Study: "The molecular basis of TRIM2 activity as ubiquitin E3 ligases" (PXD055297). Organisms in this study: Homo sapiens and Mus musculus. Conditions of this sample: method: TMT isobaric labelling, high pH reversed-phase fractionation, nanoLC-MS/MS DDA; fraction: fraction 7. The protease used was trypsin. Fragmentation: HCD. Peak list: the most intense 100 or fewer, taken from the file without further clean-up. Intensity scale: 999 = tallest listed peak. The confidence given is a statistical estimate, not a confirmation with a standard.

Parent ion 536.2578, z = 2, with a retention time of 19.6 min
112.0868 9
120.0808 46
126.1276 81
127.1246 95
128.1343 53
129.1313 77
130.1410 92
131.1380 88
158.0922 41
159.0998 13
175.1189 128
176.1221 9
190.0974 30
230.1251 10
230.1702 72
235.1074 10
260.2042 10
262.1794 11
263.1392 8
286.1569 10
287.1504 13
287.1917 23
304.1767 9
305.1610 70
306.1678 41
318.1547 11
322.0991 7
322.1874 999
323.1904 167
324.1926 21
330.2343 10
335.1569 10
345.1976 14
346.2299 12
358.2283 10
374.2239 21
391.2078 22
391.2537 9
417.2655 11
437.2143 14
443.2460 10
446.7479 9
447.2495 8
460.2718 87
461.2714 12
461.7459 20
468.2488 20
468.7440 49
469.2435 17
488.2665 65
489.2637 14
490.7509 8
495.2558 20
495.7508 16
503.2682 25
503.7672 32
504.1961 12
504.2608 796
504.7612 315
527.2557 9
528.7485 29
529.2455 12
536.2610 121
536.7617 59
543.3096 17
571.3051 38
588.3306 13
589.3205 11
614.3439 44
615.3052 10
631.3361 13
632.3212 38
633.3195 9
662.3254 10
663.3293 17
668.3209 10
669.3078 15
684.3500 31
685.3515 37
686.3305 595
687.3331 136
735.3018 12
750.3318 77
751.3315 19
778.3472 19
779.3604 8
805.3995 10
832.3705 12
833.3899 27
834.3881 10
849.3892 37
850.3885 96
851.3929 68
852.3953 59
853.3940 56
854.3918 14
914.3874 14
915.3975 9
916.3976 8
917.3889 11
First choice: (+229.16)-GSNM(+15.99)DFR
Reliability: 0.99
Modified residues: a TMT 6/10/11-plex tag on the N-terminus and oxidation on M4; Chemical formula: C41[13C]4H71N12[15N]O15S; Calculated monoisotopic mass: 1070.5018 Da; Error: -0.7 ppm; Matched intensity: 77%; Precursor neutral mass: 1070.501 Da
Peak identities:
112.0868 imm R-17
120.0808 imm F
126.1276 reporter
127.1246 reporter
128.1343 reporter
129.1313 reporter
130.1410 reporter
131.1380 reporter
158.0922 y1-17
175.1189 y1
176.1221 y1 iso1
230.1702 cleaved tag
287.1917 b1
304.1767 y2-18
305.1610 y2-17
322.1874 y2
323.1904 y2 iso1
324.1926 y2 iso2
346.2299 a2
374.2239 b2
437.2143 y3
460.2718 a3
461.2714 a3 iso1
488.2665 b3
504.2608 precursor-64^2+
504.7612 precursor-64^2+ iso1
527.2557 precursor-18^2+
536.2610 precursor^2+
536.7617 precursor^2+ iso1
571.3051 b4-64
686.3305 b5-64
687.3331 b5-64 iso1
750.3318 b5
751.3315 b5 iso1